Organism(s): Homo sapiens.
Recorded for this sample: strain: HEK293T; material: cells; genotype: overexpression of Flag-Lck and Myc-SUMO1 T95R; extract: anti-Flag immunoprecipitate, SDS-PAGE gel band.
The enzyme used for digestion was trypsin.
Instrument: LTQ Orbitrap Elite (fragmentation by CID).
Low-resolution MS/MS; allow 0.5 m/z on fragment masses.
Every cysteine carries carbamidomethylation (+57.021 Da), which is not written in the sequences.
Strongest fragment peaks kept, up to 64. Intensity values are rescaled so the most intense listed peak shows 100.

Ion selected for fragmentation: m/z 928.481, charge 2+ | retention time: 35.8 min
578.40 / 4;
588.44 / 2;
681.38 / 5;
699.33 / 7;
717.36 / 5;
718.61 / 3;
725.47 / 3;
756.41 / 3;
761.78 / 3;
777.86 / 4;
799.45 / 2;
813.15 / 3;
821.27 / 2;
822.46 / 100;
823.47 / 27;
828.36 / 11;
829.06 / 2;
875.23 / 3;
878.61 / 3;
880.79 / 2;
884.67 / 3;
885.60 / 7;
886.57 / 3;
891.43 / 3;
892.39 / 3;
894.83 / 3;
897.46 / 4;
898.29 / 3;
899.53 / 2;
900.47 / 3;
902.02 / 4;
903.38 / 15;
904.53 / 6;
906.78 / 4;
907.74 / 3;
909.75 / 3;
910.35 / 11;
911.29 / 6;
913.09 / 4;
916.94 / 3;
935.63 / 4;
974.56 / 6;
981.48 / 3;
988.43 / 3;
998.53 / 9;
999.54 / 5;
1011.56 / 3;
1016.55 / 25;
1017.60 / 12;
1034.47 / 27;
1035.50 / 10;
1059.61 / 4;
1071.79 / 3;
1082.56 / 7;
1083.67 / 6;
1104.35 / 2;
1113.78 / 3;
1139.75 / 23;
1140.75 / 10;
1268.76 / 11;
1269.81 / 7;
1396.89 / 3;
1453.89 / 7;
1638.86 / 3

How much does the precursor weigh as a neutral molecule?
Neutral mass: 1854.947 Da; formula: (m/z − 1.00728) × 2.

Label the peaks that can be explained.
y5 (578.40) | y6 +F (725.47) | y7 +P (822.46) | y8 +I (935.63) | y9 +F (1082.56) | y10 +G (1139.75) | y11 +E (1268.76) | y12 +Q (1396.89) | y13 +G (1453.89) | y15++ +TT (828.36) | b6 (588.44) | b7 +E (717.36) | b10 +GFI (1034.47) | b7-H2O (699.33) | b8-H2O (756.41) | b9-H2O (903.38) | b10-H2O (1016.55) | y7 M+1 (823.47) | b10 M+1 (1035.50) | y10 M+1 (1140.75) | y11 M+1 (1269.81)

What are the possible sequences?
* SLTTGQEGFIPFNFVAK, probability 99%

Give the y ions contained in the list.
y5, y6, y7, y8, y9, y10, y11, y12, y13 and y15.

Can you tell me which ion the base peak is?
The peak at m/z 822.46 is the ion y7, which here means the last 7 residues (PFNFVAK), charge 1+.

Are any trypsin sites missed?
No missed cleavages.